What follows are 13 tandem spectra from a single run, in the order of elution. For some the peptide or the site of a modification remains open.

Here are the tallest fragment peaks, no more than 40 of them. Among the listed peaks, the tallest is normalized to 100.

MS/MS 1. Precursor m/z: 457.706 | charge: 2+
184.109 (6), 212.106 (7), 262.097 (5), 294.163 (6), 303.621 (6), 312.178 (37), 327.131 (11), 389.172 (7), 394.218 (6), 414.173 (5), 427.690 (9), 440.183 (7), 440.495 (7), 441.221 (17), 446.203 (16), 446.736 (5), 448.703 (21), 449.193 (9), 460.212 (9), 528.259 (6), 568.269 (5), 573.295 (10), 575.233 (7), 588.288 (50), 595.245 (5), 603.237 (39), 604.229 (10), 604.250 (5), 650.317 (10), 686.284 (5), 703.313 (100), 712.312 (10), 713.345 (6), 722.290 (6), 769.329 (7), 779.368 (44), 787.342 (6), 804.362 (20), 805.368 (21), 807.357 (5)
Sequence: QT[Dehydrated]DFEHR
Reliability: low, 50%
Could also be: none of these, low, 50%
Observed mass: 913.397 Da
Ions assigned:
mz,ion
184.11,a2
212.11,b2
312.18,y2
327.13,b3
441.22,y3
448.70,parent-H2O++
449.19,parent-NH3++
588.29,y4
603.24,b5
686.28,y5-NH3
703.31,y5
722.29,b6-H2O
769.33,y6-NH3

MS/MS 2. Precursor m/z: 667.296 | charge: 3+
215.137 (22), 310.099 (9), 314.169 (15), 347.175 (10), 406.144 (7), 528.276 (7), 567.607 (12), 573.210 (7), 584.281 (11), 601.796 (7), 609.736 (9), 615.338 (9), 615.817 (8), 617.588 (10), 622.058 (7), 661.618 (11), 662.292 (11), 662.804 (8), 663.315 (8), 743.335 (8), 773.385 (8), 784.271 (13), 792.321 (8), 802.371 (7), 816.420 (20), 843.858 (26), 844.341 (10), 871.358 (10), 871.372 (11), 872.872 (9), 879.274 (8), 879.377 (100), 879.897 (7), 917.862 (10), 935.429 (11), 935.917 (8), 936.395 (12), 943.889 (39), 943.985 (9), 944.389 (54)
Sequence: LEASDC[Carbamidomethyl]DHQQNSPTLER
Reliability: high, 90%
Chemical formula: C79H126N26O33S
Backbone bonds with an ion: 7 of 16
Observed mass: 1998.866 Da
Ions assigned:
mz,ion
215.14,a2
314.17,b3
615.34,y5
661.62,parent-NH3+++
662.80,y11++
792.32,b14++
816.42,y7
843.86,y14++
879.38,y15++
943.89,y16++
944.39,y16++ M+1

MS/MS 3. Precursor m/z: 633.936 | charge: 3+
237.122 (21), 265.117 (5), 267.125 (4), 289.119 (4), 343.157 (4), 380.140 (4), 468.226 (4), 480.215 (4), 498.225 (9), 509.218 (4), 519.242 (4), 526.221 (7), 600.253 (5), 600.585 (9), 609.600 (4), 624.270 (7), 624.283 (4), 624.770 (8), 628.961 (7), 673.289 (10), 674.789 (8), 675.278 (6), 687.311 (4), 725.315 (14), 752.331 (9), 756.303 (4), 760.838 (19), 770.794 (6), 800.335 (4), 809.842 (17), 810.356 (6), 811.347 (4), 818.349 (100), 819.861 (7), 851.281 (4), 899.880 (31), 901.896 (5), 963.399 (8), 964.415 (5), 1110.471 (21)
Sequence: TYDATTHFET[Dehydrated]TC[Carbamidomethyl]DDIK
Reliability: very low, 20%
Could also be: TYDATTHFETT[Dehydrated]C[Carbamidomethyl]DDIK, very low, 20%; TYDATTHFETTC[Carbamidomethyl]D[Dehydrated]DIK, very low, 15%; TYDATTHFETTC[Carbamidomethyl]DD[Dehydrated]IK, very low, 15%; none of these, very low, 30%
These differ only in where the modification sits.
Observed mass: 1898.786 Da
Ions assigned, taking the likeliest candidate:
mz,ion
237.12,a2
265.12,b2
380.14,b3
600.25,y15+++
600.59,y15+++ M+1
624.27,y10++
624.77,y10++ M+1
674.79,y11++
725.32,y12++
760.84,y13++
809.84,y14-NH3++
818.35,y14++
899.88,y15++
963.40,y8
1110.47,y9

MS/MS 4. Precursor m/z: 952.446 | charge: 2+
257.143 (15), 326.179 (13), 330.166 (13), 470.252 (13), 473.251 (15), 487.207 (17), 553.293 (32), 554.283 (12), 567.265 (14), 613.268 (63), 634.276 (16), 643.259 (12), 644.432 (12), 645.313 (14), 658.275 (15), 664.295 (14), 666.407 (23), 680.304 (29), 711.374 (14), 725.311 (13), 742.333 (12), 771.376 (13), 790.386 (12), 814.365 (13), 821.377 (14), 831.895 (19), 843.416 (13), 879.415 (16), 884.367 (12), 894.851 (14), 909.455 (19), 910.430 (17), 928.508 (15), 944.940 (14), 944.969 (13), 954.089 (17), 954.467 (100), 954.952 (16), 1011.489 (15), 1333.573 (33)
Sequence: LEQTVSMATTTQPMTQH
Reliability: low, 55%
Could also be: DVSSLRMMLC[Carbamidomethyl]TTSQFK, very low, 10%; none of these, very low, 35%
More than one sequence is compatible with the scan.
Observed mass: 1902.877 Da
Ions assigned, taking the likeliest candidate:
mz,ion
553.29,b5-H2O
554.28,b5-NH3
613.27,y5
771.38,b7-H2O
1333.57,y12

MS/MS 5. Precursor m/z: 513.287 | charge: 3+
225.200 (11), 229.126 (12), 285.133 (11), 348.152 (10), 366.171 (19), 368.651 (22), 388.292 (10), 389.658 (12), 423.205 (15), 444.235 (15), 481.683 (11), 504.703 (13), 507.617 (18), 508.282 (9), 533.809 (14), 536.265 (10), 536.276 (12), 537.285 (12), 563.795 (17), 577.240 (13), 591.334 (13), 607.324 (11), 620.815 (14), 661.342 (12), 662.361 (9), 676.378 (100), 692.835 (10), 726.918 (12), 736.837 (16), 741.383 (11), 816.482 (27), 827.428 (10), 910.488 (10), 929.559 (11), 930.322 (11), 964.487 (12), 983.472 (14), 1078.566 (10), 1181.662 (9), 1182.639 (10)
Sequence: SVGIDHLALDEIKK
Reliability: high, 90%
Chemical formula: C68H116N18O22
Backbone bonds with an ion: 6 of 13
Observed mass: 1536.839 Da
Ions assigned:
mz,ion
388.29,y3
507.62,parent-NH3+++
533.81,y9++
591.33,y10++
676.38,y12++
816.48,y7
929.56,y8
1181.66,y10

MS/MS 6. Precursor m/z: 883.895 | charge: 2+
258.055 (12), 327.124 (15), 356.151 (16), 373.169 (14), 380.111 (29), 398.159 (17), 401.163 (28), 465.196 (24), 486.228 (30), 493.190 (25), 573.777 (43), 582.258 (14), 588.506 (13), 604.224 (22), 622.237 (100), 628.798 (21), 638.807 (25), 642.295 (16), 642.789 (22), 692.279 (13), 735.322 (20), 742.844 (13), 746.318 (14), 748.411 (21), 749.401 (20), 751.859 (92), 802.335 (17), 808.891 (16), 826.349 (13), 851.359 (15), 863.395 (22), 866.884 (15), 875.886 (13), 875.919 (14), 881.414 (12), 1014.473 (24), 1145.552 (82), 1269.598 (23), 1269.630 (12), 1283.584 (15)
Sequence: C[Trioxidation]IDLEPDNATTYVHK
Reliability: low, 40%
Could also be: none of these, low, 60%
Observed mass: 1765.775 Da
Ions assigned:
mz,ion
380.11,b3
493.19,b4
604.22,b5-H2O
622.24,b5
628.80,y11-H2O++
742.84,y13-H2O++
751.86,y13++
802.34,b14-NH3++
1145.55,y10

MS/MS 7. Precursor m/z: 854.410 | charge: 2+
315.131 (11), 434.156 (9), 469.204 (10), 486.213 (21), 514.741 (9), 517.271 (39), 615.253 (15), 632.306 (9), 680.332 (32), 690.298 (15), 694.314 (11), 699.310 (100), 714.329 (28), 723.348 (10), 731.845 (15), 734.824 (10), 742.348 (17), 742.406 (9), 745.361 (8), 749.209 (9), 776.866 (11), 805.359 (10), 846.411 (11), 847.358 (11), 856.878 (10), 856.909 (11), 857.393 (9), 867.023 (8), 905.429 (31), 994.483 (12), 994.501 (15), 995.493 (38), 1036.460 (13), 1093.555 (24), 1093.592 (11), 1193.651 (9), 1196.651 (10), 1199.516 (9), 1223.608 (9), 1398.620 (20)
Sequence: DLQEEVSNLYN[Deamidated]NIR
Reliability: low, 45%
Could also be: DLQEEVSNLYNN[Deamidated]IR, very low, 30%; none of these, very low, 25%
These differ only in where the modification sits.
Observed mass: 1706.805 Da
Ions assigned, taking the likeliest candidate:
mz,ion
486.21,b4
517.27,y4
615.25,b5
680.33,y5
714.33,b6
731.85,y12-NH3++
994.50,y8
1093.56,y9

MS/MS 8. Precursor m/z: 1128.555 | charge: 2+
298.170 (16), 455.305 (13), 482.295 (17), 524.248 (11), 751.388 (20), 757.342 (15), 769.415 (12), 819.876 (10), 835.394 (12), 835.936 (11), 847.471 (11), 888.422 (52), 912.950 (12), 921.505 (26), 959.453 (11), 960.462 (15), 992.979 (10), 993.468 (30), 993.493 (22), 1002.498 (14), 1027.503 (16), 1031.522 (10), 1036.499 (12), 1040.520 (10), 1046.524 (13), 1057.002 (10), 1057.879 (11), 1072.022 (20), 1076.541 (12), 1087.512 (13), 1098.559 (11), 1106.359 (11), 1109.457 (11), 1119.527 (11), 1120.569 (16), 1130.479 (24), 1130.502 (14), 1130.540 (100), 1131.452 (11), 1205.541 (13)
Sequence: LASPLPGDGITFQTTADVGHTAS
Reliability: high, 90%
Chemical formula: C98H154N26O35
Backbone bonds with an ion: 10 of 22
Observed mass: 2255.095 Da
Ions assigned:
mz,ion
482.30,b5
751.39,b8
757.34,y8
921.51,b10
959.45,y10
992.98,y20++
1027.50,y21-H2O++
1031.52,b21-H2O++
1036.50,y21++
1040.52,b21++
1072.02,y22++
1087.51,y11

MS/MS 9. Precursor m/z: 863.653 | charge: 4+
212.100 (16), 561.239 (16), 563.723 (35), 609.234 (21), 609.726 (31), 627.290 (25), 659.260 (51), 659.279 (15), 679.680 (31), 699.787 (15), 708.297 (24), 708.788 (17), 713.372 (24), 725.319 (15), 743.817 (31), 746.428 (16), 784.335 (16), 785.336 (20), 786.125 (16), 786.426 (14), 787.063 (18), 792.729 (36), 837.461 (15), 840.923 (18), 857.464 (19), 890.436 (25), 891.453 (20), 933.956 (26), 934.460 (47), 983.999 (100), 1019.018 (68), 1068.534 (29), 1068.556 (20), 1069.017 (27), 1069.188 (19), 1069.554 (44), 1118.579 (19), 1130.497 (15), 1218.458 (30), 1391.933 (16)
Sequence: AN[Deamidated]EFHDVNC[Carbamidomethyl]EVVAVSVDSHFSHLAWINTPR
Reliability: low, 50%
Could also be: ANEFHDVN[Deamidated]C[Carbamidomethyl]EVVAVSVDSHFSHLAWINTPR, very low, 30%; none of these, very low, 20%
These differ only in where the modification sits.
Observed mass: 3450.583 Da
Ions assigned, taking the likeliest candidate:
mz,ion
609.23,b10++
679.68,y18+++
699.79,b12-NH3++
708.30,b12++
743.82,b13++
784.34,b14-H2O++
786.43,y6
840.92,y14++
857.46,y7
933.96,y16++
934.46,y16++ M+1
1019.02,y18++
1068.56,y19++

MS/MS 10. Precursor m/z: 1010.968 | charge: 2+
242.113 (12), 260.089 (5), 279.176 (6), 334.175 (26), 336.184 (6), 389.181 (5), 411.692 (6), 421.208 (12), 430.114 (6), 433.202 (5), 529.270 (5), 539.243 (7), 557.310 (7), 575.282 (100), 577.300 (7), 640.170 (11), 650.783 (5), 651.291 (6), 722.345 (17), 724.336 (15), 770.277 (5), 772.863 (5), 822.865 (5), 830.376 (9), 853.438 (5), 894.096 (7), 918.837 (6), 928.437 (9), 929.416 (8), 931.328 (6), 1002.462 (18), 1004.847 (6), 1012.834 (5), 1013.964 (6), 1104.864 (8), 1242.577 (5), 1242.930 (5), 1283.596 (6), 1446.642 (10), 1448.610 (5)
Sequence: TLEEGHDFIQEFPGSPAF
Reliability: moderate, 70%
Could also be: none of these, very low, 30%
Observed mass: 2019.921 Da
Ions assigned:
mz,ion
242.11,internal PGS
334.18,y3
389.18,internal FPGS
421.21,y4
575.28,y6
722.35,y7
830.38,y15-H2O++
928.44,b17++
929.42,b8
1002.46,parent-NH3++
1446.64,b12

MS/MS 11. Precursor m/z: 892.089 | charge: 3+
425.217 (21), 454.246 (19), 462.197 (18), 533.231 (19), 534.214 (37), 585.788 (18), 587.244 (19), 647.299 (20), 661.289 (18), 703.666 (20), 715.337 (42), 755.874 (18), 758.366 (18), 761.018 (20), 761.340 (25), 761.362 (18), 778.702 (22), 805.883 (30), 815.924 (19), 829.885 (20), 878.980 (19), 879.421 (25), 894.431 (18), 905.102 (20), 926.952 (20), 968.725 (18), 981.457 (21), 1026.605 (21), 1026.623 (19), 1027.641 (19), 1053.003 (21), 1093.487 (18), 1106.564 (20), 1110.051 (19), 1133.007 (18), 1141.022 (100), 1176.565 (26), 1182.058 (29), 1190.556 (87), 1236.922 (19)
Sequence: FENAAAGNKPEAVEVTFADFDGVLY
Reliability: moderate, 65%
Could also be: none of these, very low, 35%
Observed mass: 2673.245 Da
Ions assigned:
mz,ion
462.20,b4
533.23,b5
587.24,b6-NH3
661.29,b7
805.88,b16-H2O++
879.42,b17-H2O++
981.46,b19++
1141.02,b22++
1182.06,b23-NH3++
1190.56,b23++

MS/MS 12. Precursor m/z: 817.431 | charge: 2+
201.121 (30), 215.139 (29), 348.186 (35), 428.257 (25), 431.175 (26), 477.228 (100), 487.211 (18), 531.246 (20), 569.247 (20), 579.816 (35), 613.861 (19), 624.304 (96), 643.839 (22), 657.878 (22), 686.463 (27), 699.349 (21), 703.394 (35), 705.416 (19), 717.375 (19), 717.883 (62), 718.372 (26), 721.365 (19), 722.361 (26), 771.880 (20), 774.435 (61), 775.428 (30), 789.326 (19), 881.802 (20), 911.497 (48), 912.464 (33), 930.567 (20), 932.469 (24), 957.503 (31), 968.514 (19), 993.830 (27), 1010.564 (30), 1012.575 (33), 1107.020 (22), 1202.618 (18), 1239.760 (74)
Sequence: not identified
Observed mass: 1632.847 Da

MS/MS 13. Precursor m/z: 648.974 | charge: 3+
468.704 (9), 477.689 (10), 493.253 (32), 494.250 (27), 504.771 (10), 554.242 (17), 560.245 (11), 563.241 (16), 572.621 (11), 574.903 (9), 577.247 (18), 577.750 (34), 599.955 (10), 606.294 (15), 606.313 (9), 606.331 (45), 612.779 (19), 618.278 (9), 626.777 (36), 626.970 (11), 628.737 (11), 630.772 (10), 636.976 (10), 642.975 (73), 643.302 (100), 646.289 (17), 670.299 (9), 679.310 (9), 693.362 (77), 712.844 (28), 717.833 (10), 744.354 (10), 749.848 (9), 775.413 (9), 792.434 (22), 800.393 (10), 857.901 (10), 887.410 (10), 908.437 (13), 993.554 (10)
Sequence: ETDLLLDDSLVSIFGNR with a calcium ion in place of two protons (+37.947 Da); the site is not settled
Reliability: low, 40%
Could also be: none of these, low, 60%
Observed mass: 1943.900 Da
Ions assigned:
mz,ion
493.25,y4
606.33,y5
630.77,y11++
642.98,parent-H2O+++
643.30,parent-NH3+++
693.36,y6
775.41,y7-NH3
792.43,y7
800.39,b7
857.90,y15++
908.44,y16++

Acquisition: The sample comes from Homo sapiens. Protease: trypsin. Mass spectrometer used: autoflex.